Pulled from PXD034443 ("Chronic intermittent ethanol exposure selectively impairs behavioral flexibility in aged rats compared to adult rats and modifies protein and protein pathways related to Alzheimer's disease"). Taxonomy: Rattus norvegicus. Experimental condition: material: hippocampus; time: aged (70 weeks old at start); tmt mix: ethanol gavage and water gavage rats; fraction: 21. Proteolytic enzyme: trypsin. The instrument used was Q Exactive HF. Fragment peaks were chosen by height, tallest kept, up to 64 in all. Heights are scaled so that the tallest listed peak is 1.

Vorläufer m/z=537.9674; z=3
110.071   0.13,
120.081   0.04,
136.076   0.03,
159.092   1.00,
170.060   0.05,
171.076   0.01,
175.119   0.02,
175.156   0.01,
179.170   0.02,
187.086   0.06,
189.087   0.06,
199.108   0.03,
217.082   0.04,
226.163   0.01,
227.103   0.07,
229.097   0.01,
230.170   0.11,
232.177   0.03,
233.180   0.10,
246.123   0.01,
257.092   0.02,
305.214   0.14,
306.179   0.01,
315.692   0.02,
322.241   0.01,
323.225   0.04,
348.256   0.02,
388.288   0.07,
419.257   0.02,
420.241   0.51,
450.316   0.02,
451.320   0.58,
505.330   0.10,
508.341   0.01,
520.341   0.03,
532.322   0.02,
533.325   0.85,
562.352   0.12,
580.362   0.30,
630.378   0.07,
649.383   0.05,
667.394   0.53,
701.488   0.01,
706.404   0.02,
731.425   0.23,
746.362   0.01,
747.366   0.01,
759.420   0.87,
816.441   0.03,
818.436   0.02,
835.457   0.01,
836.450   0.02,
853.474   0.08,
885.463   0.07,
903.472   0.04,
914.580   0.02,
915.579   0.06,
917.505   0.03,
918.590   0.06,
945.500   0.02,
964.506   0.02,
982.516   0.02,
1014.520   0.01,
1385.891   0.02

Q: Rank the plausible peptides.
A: (tmtpro)-DLPEWSEK(tmtpro) - secure, 99%

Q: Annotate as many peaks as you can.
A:
W immonium: 159.09
int SE-CO: 189.09
int PE-CO: 199.11
int SE: 217.08
y(1)++: 226.16
int PE: 227.10
intact tag: 305.21
b(1): 420.24
y(1): 451.32
a(2): 505.33
b(2): 533.33
y(2)-H2O: 562.35
y(2): 580.36
b(3): 630.38
y(3)-H2O: 649.38
y(3): 667.39
a(4): 731.43
b(4): 759.42
y(4)-H2O: 835.46
y(4)-NH3: 836.45
y(4): 853.47
a(5): 917.51
b(5): 945.50
y(5)-H2O: 964.51
y(5): 982.52
b(6)-H2O: 1014.52